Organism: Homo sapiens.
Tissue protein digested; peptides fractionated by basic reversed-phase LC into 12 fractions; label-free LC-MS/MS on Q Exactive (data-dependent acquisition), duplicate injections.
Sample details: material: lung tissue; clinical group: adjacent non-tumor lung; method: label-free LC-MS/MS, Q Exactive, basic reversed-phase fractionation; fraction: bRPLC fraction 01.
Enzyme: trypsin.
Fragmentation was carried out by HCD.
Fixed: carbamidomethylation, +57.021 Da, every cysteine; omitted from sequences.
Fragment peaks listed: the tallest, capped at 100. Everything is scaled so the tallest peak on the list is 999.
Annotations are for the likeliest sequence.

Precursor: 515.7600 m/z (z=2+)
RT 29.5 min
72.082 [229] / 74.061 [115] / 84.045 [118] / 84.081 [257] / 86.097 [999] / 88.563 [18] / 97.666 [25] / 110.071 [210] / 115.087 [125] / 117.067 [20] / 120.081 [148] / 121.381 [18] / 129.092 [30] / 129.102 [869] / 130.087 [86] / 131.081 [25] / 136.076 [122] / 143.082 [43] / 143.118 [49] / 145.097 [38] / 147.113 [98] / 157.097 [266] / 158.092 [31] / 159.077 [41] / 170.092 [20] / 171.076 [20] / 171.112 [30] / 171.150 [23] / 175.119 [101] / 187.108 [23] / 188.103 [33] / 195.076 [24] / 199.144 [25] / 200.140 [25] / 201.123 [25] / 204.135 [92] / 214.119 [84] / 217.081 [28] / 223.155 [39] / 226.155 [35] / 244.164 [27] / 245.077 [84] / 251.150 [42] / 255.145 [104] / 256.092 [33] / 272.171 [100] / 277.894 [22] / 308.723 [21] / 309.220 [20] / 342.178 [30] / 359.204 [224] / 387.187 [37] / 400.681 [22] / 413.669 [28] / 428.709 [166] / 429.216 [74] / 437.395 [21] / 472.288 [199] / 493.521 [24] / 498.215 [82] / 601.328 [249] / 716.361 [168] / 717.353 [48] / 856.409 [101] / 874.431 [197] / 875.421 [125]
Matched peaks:
175.119  y1
272.171  y2
359.204  y3
472.288  y4
601.328  y5
716.361  y6
874.431  y8
157.097  b1
214.119  b2
856.409  b8
158.092  y1-17
255.145  y2-17
342.178  y3-17
428.709  y8-18^2+
129.102  a1
131.081  internal-GT-28
159.077  internal-GT
201.123  internal-IS
217.081  internal-TD
245.077  internal-DE
74.061  immonium T
84.045  immonium E-18
86.097  immonium L/I
Candidate: [Carbamyl]-LGTDEISPR (prob. 99%)
PTMs: carbamylation on the N-terminus
Intensity explained: 63%
Species: Homo sapiens
Neutral mass: 1029.505 Da
Order not fixed by the main ion series: none